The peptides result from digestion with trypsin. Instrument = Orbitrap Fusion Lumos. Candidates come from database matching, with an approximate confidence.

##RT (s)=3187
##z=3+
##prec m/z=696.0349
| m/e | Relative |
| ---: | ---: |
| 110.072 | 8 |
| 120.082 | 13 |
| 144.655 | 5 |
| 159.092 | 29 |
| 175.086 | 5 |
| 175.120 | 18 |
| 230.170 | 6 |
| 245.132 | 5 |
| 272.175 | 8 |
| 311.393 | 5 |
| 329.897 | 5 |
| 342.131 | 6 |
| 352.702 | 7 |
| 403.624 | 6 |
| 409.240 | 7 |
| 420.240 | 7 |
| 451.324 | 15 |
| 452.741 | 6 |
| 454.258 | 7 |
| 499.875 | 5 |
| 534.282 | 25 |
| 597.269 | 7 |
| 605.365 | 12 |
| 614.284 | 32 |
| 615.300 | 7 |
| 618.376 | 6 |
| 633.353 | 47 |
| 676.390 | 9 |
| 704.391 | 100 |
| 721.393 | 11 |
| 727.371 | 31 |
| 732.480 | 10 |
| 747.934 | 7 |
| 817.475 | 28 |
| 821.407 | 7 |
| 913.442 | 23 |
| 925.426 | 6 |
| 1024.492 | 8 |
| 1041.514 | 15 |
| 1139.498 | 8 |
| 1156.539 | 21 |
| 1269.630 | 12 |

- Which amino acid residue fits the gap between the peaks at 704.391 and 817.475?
  The two peaks differ by 113.084; this matches leucine or isoleucine (L/I), residue mass 113.084.

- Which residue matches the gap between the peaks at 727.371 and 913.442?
  The gap equals 186.071 and corresponds to tryptophan (W), which has a residue mass of 186.079.

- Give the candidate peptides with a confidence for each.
  (+304.21)-DGGVAIIDQWIC(+57.02)AHAR
ID confidence: very strong

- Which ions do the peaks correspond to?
  imm(H) at 110.07 | imm(W) at 159.09 | y1 at 175.12 | b1 at 420.24 | y4 at 454.26 | b3 at 534.28 | y5 at 614.28 | b4 at 633.35 | b5 at 704.39 | y6 at 727.37 | b6 at 817.48 | y7 at 913.44 | y8-NH3 at 1024.49 | y8 at 1041.51 | y9-NH3 at 1139.50 | y9 at 1156.54 | y10 at 1269.63

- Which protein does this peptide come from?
  GDP-fucose protein O-fucosyltransferase 2 (Pofut2, Q8VHI3), residues 364 to 379.

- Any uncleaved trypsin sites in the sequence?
  Missed cleavages: none.

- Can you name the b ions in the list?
  b1, b3, b4, b5 and b6.

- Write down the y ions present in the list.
  y1, y4, y5, y6, y7, y8, y9 and y10.